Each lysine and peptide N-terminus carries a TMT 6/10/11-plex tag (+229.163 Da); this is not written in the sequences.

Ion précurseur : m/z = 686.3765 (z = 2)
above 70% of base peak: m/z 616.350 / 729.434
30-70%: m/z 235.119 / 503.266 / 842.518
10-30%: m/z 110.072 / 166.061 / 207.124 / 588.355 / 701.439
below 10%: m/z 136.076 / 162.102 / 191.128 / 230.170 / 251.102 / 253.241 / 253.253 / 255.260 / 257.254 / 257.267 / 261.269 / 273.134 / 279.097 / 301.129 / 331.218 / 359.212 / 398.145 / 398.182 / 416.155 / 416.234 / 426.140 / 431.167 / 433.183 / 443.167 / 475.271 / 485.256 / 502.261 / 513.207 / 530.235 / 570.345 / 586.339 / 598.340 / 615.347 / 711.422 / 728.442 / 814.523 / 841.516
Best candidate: EGSLLLPHYN
Chance of being right: 50%
Runners-up: EGSILLPHYN, 50%
These differ only by I and L, which have the same mass.
Observed mass: 1370.738 Da
Peak identities, assuming the first:
imm H: 110.072
imm Y: 136.076
internal PH-CO: 207.124
cleaved tag: 230.170
internal PH: 235.119
internal HY-CO: 273.134
y2-NH3: 279.097
internal HY: 301.129
a1: 331.218
b1: 359.212
internal PHY: 398.182
y3-NH3: 416.155
b2: 416.234
y3: 433.183
a3: 475.271
b3-H2O: 485.256
b3: 503.266
y4-NH3: 513.207
y4: 530.235
a4: 588.355
b4-H2O: 598.340
b4: 616.350
a5: 701.439
b5-H2O: 711.422
b5: 729.434
a6: 814.523
b6: 842.518

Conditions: Biological source: Lathyrus oleraceus subsp. oleraceus. The sample: material: seed protein isolate. The protease used was trypsin. Run on Q Exactive.